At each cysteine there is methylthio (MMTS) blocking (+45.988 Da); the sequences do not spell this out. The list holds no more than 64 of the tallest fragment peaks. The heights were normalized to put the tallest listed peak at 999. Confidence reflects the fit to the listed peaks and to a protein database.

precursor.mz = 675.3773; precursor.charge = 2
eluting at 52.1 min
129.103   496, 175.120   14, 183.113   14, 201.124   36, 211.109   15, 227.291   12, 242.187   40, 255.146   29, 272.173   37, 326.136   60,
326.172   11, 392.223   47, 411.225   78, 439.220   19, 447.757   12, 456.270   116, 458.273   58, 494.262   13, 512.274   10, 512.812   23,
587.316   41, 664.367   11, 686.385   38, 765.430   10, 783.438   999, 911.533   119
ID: [Glu->pyro-Glu]-EVDIKPVESVPR - 0.75; alternatively anything else - 0.25
What each peak is:
175.120  y1
272.173  y2
458.273  y4
587.316  y5
686.385  y6
783.438  y7
392.223  y7^2+
911.533  y8
456.270  y8^2+
512.812  y9^2+
211.109  b2
326.136  b3
439.220  b4
664.367  b6
255.146  y2-17
765.430  y7-18
447.757  y8-17^2+
183.113  a2
411.225  a4
242.187  IK internal
326.172  PVE internal
512.274  PVESV internal

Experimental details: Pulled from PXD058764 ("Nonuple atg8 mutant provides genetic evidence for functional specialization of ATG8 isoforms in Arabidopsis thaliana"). The biological material was derived from Arabidopsis thaliana. The sample: strain: Col-0; material: seedlings, 7-day-old; extract: streptavidin pull-down of biotinylated proteins, on-bead trypsin digest. Proteins were cut into peptides with trypsin. Acquisition: HCD on Orbitrap Exploris 480.